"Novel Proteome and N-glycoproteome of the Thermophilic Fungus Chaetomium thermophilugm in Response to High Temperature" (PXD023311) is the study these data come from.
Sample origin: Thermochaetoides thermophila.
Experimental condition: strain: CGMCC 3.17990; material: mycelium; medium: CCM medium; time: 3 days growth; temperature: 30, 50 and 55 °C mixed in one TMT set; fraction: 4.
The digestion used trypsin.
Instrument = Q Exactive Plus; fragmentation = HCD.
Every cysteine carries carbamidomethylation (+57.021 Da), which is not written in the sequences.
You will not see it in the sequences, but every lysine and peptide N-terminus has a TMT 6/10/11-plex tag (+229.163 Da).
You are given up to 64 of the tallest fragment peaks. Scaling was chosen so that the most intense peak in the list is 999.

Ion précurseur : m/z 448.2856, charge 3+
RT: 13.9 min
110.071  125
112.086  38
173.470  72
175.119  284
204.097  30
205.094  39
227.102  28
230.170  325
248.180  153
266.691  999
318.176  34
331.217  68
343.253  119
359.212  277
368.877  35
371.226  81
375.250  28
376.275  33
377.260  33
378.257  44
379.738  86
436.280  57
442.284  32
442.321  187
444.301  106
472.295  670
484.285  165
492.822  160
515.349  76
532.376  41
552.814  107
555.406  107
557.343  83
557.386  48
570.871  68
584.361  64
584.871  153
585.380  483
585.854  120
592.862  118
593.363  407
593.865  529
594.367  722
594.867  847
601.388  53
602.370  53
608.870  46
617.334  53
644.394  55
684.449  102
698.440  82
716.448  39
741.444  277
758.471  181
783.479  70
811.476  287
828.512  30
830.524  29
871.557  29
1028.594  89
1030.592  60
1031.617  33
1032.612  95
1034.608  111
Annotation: 175.119 y1 +R, 532.376 y2 +K, 266.691 y2²⁺, 758.471 y4 +PE, 379.738 y4²⁺, 871.557 y5 +I, 436.280 y5²⁺, 492.822 y6²⁺ +I, 359.212 b1 +E, 472.295 b2 +I, 585.380 b3 +I, 811.476 b5 +PE, 584.871 b6²⁺ +K, 515.349 y2-NH3, 644.394 y3-NH3, 741.444 y4-NH3, 371.226 y4-NH3²⁺, 444.301 a2, 557.386 a3, 783.479 a5, 442.284 p-H2O³⁺, 227.102 int. PE, 584.361 int. PEK, 112.086 R-NH3 immonium, 230.170 intact tag
Shortlist:
1. EIIPEKR	99%
Modified residues: only the fixed ones | Calculated mass: 1341.8386 Da | Cleavages seen: 5 of 6 | Protein's organism: Chaetomium thermophilum